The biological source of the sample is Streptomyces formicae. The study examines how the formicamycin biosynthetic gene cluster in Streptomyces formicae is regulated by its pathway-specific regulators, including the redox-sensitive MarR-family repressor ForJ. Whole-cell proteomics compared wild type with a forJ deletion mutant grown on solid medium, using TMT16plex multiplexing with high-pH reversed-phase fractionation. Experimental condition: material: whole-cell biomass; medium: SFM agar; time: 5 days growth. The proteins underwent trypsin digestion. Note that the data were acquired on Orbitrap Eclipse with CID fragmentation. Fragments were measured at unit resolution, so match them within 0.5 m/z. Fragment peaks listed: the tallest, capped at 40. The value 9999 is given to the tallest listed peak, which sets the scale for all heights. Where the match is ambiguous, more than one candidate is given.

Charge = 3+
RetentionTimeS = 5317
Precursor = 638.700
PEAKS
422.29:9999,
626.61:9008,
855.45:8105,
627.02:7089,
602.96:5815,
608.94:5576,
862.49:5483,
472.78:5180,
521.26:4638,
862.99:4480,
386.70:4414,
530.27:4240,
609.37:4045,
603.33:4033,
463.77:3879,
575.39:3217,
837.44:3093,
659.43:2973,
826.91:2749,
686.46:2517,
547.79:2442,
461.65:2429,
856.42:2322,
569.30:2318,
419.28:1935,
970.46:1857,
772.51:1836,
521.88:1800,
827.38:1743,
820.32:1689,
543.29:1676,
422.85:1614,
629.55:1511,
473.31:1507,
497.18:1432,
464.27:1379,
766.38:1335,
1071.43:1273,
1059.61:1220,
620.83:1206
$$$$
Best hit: [+304.2071]-AVALLATDPNTPALATA [90%]
Modified residues: a TMTpro tag on the N-terminus
Molecular formula: C79[13C]7H145N19[15N]2O27
Monoisotopic mass: 1913.0794 Da
Backbone bonds with an ion: 8 of 16
Taxon: Streptomyces formicae
Precursor neutral mass: 1913.078 Da
Annotation: 855.45 is y9 | 627.02 is b10-H2O++ | 862.49 is b15++ | 530.27 is b8++ | 659.43 is b4 | 826.91 is b14++ | 686.46 is b11++ | 856.42 is y9 13C | 970.46 is y10 | 772.51 is b5 | 543.29 is y6 | 1071.43 is y11 | 1059.61 is b8